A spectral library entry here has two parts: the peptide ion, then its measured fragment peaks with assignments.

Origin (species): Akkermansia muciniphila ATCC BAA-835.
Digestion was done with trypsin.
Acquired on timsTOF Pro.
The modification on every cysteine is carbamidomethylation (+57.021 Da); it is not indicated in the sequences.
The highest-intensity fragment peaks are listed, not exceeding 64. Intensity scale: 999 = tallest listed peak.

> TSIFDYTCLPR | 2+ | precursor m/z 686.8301
234.1689: 31
255.1432: 55 = y2-NH3
261.1612: 27
272.1732: 157 = y2
284.1595: 283 = b3-H2O
289.0949: 25
302.1717: 202 = b3
346.1390: 24
348.1937: 21
376.1855: 127 = internal IFD
385.2523: 103 = y3
421.2424: 90 = a4
445.2061: 19
449.2385: 69 = b4
503.2477: 20
509.2016: 51
517.2053: 33
518.2585: 35
538.2383: 20
545.2833: 311 = y4
546.2541: 60 = b5-H2O
564.2620: 194 = b5
567.2801: 50
569.4311: 25
572.8281: 24
596.2359: 26
598.2923: 29
608.2732: 21
613.2532: 29
616.3372: 54
646.3298: 739 = y5
665.3019: 33
668.8160: 23
677.8255: 46 = p-H2O^2+
681.3166: 26
699.3303: 21 = a6
709.3140: 51 = b6-H2O
727.3248: 49 = b6
729.3605: 22
747.3841: 43
791.3676: 22
807.3243: 42
808.3392: 36
809.3930: 567 = y6
809.4069: 39
811.3604: 23
828.3793: 26 = b7
860.4764: 26
906.4048: 23 = y7-H2O
907.4137: 25 = y7-H2O M+1
924.3535: 37
924.4185: 999 = y7
988.5259: 25
1053.4764: 96 = y8-H2O
1055.4895: 19
1071.4896: 892 = y8
1166.5591: 66 = y9-H2O
1184.5706: 219 = y9
1186.5485: 44
1310.6191: 79
1355.5862: 41
1355.6431: 82
1372.6478: 330 = p
1372.7002: 27
Match confidence: 99%

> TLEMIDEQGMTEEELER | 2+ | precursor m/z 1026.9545
304.1623: 27 = y2
342.2010: 20
344.1879: 17 = b3
345.1808: 18
370.2080: 10
375.1708: 11
417.2471: 18 = y3
418.2474: 20
447.2332: 11
457.1774: 13
457.2169: 24 = b4-H2O
460.2336: 13
475.2119: 21
476.2263: 11
489.1906: 13
526.2316: 10
528.2840: 12 = y4-H2O
546.2870: 53 = y4
570.2934: 35 = b5-H2O
588.3026: 111 = b5
590.2535: 22
661.8453: 11
675.3228: 28 = y5
677.3354: 11
702.3217: 30
705.3281: 15
721.2651: 12
735.3025: 11
785.3036: 12
788.3567: 11
790.3345: 14
804.3723: 64 = y6
832.3469: 11
832.3787: 38 = b7
855.3710: 20 = y14^2+
895.8799: 10
905.4153: 90 = y7
911.8798: 12
919.8883: 34 = y15^2+
960.4342: 41 = b8
970.4034: 11
973.4122: 14
987.9875: 12
998.8726: 17
999.4415: 11 = b9-H2O
1017.4361: 126 = b9
1018.0385: 15
1036.4414: 16 = y8
1038.4314: 12
1093.4752: 24 = y9
1221.5347: 28 = y10
1223.5306: 11
1465.6252: 10 = y12
2052.8987: 999 = p
2053.0427: 81
Match confidence: 99%

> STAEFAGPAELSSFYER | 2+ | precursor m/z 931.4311
261.1280: 30
336.1497: 25
361.1688: 41 = a4
363.1739: 24
371.1618: 29 = b4-H2O
389.1623: 50 = b4
389.1761: 54
390.1712: 50
407.1950: 23
413.1158: 54
417.1747: 61
467.2315: 51 = y3
508.2406: 78 = a5
517.2186: 71
522.2435: 25
536.2332: 160 = b5
536.2482: 44
544.3156: 26
552.3146: 43
562.2489: 46
571.2370: 24
571.2521: 39
579.2658: 26
588.2522: 89
607.2685: 162 = b6
614.2870: 79 = y4
622.2887: 29
628.2717: 66
636.2905: 30
637.3004: 48
646.2803: 110 = b7-H2O
664.2900: 199 = b7
681.2773: 28
683.4114: 36
701.3233: 127 = y5
737.8529: 33
760.8784: 26
785.4612: 67
788.3534: 165 = y6
809.4304: 42
810.3939: 36
814.3799: 27 = b9-H2O
832.3870: 35 = b9
860.3793: 24
865.6496: 23
869.3860: 30
880.9370: 32
923.4293: 44
923.9793: 39
924.3933: 41
925.3677: 26
933.9247: 27
1030.4835: 25 = y8
1031.4803: 38
1079.5155: 36
1198.5697: 39 = y10
1199.5823: 123
1255.6112: 77 = y11
1327.6434: 24
1602.7401: 138 = y14
1673.7657: 122 = y15
1800.8517: 50
1861.8524: 999 = p
1862.9407: 338
Match confidence: 99%